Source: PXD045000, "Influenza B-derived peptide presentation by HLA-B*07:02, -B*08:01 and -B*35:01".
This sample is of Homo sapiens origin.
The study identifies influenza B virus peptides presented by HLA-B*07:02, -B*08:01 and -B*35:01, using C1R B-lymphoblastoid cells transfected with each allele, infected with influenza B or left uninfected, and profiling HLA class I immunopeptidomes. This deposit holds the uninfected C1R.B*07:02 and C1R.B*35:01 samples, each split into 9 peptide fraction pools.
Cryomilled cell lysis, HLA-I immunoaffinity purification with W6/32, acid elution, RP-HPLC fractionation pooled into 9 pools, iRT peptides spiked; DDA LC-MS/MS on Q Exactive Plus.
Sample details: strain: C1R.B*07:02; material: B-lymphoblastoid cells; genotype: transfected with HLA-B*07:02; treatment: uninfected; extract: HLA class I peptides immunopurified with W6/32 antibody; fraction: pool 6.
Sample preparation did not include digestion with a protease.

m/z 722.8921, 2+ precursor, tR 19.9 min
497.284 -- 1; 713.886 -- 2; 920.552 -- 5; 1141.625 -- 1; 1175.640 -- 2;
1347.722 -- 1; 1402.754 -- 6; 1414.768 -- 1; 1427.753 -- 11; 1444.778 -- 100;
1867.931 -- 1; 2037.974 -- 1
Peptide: SPRPPRAGEARPGP, tentative
Measured neutral mass: 1443.770 Da
Marked peaks: 497.28: y5 | 1175.64: b11 | 713.89: precursor-H2O++ | 1444.78: precursor